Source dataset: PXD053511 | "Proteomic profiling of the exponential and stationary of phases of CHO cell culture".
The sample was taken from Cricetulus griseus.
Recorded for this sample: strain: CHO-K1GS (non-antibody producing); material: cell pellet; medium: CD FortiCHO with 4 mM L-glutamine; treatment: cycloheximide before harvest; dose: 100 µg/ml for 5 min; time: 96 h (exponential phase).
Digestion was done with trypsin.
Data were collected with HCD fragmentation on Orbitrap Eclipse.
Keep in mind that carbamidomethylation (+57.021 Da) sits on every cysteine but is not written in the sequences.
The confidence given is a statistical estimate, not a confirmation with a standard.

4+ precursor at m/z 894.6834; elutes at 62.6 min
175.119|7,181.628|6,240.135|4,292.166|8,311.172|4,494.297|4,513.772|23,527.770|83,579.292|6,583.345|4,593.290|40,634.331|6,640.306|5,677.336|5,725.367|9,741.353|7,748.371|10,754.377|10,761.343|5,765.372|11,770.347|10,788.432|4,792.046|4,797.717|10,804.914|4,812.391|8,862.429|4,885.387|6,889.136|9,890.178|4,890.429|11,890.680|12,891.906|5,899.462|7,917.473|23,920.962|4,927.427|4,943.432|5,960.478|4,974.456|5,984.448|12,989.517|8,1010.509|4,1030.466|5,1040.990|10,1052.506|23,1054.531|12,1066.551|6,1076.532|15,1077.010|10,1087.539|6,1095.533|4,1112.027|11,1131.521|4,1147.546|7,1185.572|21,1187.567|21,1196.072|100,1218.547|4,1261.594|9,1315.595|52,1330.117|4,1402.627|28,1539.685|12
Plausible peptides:
- (ac)-SYKPNLTAHMPAAALNAGSVHSPSTSMATSSQYR: 99%
Mods: acetylation on the N-terminus; Calculated mass: 3574.6933 Da; Precursor error: +3.1 ppm; Intensity explained: 85%; Cleavages seen: 21 of 33; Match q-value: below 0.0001; Source protein: Cyclin-dependent kinase 2-associated protein (Cdk2ap1, A0A8C2QPA1)
Ions assigned:
175.119|7 "y1+",181.628|6 "?",240.135|4 "int(PAA)",292.166|8 "int(YK)",311.172|4 "int(PAAA)",494.297|4 "?",513.772|23 "?",527.770|83 "b9++",579.292|6 "?",583.345|4 "?",593.290|40 "b10++",634.331|6 "int(PNLTAH)",640.306|5 "y5+",677.336|5 "b12++",725.367|9 "b21+++",741.353|7 "y6+",748.371|10 "b14++",754.377|10 "b22+++",761.343|5 "y14-H2O++",765.372|11 "y23+++",770.347|10 "y14++",788.432|4 "?",792.046|4 "?",797.717|10 "y24+++",804.914|4 "b15++",812.391|8 "y7+",862.429|4 "?",885.387|6 "?",889.136|9 "?",890.178|4 "parent-H2O++++",890.429|11 "parent-NH3++++",890.680|12 "parent-NH3++++ 13C",891.906|5 "y17++",899.462|7 "b8-H2O+",917.473|23 "b8+",920.962|4 "?",927.427|4 "y18++",943.432|5 "y8+",960.478|4 "b19-H2O++",974.456|5 "?",984.448|12 "y19++",989.517|8 "?",1010.509|4 "b20-NH3++",1030.466|5 "y9+",1040.990|10 "y20++",1052.506|23 "y31+++",1054.531|12 "b9+",1066.551|6 "?",1076.532|15 "?",1077.010|10 "?",1087.539|6 "b21++",1095.533|4 "?",1112.027|11 "y22++",1131.521|4 "y10+",1147.546|7 "y23++",1185.572|21 "b10+",1187.567|21 "y24-NH3++",1196.072|100 "y24++",1218.547|4 "y11+",1261.594|9 "y25++",1315.595|52 "y12+",1330.117|4 "y26++",1402.627|28 "y13+",1539.685|12 "y14+"